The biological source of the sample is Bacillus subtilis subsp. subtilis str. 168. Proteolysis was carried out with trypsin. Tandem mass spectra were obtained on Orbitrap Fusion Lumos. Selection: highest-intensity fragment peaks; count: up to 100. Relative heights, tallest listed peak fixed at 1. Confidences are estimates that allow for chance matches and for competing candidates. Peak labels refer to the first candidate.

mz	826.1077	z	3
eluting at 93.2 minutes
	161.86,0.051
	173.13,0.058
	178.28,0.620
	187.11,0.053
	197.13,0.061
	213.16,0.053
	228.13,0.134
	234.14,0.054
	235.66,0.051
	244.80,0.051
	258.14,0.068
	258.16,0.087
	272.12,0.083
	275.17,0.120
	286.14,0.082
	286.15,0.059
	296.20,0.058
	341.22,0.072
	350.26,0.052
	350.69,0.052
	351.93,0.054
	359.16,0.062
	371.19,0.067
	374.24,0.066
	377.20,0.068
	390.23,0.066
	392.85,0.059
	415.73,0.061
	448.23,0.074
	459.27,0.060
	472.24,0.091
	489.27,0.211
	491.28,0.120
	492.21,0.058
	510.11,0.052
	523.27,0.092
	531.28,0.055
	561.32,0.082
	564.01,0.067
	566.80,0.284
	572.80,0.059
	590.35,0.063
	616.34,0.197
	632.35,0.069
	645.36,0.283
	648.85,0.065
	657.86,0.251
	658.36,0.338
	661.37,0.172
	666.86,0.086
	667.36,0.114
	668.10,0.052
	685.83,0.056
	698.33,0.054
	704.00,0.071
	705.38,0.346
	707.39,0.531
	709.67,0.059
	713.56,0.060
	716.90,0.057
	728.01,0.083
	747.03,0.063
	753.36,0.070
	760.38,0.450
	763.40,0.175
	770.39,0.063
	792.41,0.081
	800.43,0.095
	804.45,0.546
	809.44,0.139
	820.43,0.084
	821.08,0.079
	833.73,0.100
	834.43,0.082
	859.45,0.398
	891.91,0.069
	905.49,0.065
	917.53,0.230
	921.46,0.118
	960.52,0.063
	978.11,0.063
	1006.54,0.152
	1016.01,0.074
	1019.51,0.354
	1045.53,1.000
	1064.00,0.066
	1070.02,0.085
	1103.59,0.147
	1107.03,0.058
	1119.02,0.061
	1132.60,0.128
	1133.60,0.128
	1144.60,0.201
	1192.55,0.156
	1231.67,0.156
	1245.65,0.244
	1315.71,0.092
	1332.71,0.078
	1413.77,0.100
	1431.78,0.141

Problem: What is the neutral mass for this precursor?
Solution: The expression (m/z − 1.00728) × 3 evaluates to 2475.301 Da.

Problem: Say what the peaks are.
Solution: 275.17 y_2 +QK, 374.24 y_3 +V, 489.27 y_4 +D, 645.36 y_6 +GV, 760.38 y_7 +D, 859.45 y_8 +V, 1045.53 y_9 +W, 523.27 y_9++, 1144.60 y_10 +V, 572.80 y_10++, 1245.65 y_11 +T, 661.37 b_6, 1019.51 b_10, 1132.60 b_11 +I, 566.80 b_11++, 1231.67 b_12 +V, 616.34 b_12++, 1332.71 b_13 +T, 666.86 b_13++, 1431.78 b_14 +V, 809.44 b_15++ +W, 258.14 y_2-NH3, 472.24 y_4-NH3, 286.15 y_5-NH3++, 657.86 b_13-H2O++, 1413.77 b_14-H2O, 707.39 b_14-H2O++, 800.43 b_15-H2O++, 820.43 precursor-NH3+++, 187.11 internal VS, 213.16 internal IV, 228.13 internal VQ, 272.12 internal VGD, 286.14 internal GDI, 359.16 internal SVGD, 371.19 internal VDGV, 658.36 b_13-H2O++ iso1, 667.36 b_13++ iso1, 1133.60 b_11 iso1

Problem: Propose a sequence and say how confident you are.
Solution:
#1 HPLDVVSVGDIVTVWVDGVDVQK (prob. 0.99)